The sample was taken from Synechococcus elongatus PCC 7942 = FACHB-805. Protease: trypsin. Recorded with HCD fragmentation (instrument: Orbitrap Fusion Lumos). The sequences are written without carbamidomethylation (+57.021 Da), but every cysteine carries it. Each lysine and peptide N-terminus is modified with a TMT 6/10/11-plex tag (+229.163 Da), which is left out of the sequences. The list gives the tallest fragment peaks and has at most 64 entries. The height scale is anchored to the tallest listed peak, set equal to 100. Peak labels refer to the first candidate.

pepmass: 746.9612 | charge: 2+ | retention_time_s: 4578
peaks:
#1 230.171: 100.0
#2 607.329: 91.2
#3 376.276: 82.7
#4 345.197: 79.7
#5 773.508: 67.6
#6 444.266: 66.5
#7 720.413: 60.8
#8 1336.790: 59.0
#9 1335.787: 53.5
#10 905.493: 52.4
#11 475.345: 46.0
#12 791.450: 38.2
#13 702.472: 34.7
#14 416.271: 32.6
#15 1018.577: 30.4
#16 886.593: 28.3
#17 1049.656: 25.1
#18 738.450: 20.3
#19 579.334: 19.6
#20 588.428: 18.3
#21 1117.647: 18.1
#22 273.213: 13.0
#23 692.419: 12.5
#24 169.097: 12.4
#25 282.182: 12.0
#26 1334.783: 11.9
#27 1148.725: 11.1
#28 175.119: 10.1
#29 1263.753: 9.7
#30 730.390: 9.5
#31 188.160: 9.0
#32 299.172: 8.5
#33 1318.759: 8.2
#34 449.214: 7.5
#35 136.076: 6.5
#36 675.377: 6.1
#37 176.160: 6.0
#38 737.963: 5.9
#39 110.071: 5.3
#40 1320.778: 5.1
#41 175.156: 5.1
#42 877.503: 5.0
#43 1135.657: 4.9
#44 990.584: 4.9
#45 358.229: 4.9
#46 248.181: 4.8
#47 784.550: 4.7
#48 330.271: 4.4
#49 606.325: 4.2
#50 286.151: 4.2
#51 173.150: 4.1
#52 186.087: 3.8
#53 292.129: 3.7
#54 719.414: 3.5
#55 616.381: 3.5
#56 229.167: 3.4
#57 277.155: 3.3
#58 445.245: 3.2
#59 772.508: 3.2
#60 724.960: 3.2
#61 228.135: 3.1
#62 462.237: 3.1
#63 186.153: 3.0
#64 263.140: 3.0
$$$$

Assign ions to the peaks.
230.171  whole tag
607.329  b3
376.276  y1
345.197  b1
773.508  y5
444.266  b2
720.413  b4
905.493  b6
475.345  y2
791.450  b5
702.472  y4
416.271  a2
1018.577  b7
886.593  y6
1049.656  y7
738.450  precursor-NH3 2+
579.334  a3
588.428  y3
1117.647  b8
692.419  a4
1148.725  y8
299.172  IAN internal
136.076  imm. Y
737.963  precursor-H2O 2+
877.503  a6
990.584  a7
186.087  AN internal
277.155  YI internal
228.135  NI internal
462.237  YIAN internal
263.140  VY internal

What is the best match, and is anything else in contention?
DVYIANIVK, near certain

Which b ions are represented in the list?
b1, b2, b3, b4, b5, b6, b7 and b8.

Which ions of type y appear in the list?
y1, y2, y3, y4, y5, y6, y7 and y8.